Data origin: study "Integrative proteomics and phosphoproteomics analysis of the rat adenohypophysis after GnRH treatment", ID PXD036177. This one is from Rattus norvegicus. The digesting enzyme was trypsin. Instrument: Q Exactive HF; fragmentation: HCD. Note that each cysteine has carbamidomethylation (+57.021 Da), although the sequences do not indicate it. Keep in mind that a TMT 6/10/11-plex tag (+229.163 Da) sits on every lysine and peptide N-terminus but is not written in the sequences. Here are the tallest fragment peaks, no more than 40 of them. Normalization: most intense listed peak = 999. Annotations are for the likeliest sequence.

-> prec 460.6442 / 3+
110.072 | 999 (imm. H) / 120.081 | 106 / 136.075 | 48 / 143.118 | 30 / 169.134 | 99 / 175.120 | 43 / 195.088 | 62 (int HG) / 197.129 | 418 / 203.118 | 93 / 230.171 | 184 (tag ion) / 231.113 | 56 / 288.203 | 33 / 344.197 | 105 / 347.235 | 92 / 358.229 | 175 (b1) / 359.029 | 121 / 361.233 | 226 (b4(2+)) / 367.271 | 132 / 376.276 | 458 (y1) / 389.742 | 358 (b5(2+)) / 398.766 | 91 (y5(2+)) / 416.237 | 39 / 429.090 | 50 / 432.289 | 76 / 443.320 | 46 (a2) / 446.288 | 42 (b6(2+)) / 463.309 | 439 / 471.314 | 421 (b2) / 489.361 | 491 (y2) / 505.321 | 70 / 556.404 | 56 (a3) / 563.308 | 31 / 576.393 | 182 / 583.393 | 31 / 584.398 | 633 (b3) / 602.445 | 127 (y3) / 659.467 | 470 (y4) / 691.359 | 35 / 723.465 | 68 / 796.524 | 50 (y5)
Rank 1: QLLHGILK
Match confidence: 99%
PTMs: only the fixed ones
Theoretical neutral mass: 1378.9066 Da
Precursor error: +3.0 ppm
Explained intensity: 67%
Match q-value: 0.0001
From protein: E3 ubiquitin-protein ligase listerin (Ltn1, F1M9Q3)
Position in protein: 1216-1223
Protein's organism: Rattus norvegicus
Order taken from the database: none